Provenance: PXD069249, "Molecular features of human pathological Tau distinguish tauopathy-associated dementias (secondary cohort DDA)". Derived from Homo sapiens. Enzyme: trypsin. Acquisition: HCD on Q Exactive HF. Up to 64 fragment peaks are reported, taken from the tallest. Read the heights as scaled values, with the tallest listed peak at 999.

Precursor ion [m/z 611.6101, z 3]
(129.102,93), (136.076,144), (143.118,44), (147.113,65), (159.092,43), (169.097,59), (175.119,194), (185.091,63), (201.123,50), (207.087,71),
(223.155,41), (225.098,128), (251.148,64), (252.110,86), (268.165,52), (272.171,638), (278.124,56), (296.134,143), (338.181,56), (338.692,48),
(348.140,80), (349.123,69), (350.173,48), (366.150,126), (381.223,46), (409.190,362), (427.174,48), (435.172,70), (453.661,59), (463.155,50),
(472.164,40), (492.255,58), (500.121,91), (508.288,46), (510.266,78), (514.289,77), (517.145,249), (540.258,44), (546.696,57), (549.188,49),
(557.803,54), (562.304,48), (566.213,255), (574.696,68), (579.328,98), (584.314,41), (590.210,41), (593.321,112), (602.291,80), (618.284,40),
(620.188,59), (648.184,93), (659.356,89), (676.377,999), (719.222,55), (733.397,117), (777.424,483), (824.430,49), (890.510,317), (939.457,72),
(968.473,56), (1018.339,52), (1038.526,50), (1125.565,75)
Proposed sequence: HNNC(triox)MASHLTPAVYAR
How sure: highly likely, 90%
PTMs: trioxidation on C4
Calculated monoisotopic mass: 1831.8094 Da
Intensity explained: 61%
Bonds covered: 12 of 15
Neutral mass: 1831.808 Da
Peak annotations: 676.38 y6; 777.42 y7; 890.51 y8; 517.15 b4; 175.12 y1; 136.08 Imm-Y; 296.13 int ASH; 225.10 int SH; 366.15 b3; 593.32 y11(2+); 579.33 y5; 648.18 b5; 500.12 b4-NH3; 659.36 y6-NH3; 252.11 b2; 348.14 b3-H2O; 514.29 y9(2+); 207.09 int SH-H2O; 349.12 b3-NH3; 251.15 int HL; 620.19 a5; 169.10 int PA; 278.12 int ASH-H2O; 338.18 int SHL; 719.22 b6; 557.80 y10(2+); 268.17 int PAV; 463.16 b8-H2O(2+); 338.69 y6(2+); 427.17 int MASH; 508.29 y4; 584.31 y11-H2O(2+); 223.16 int HL-CO; 472.16 b8(2+)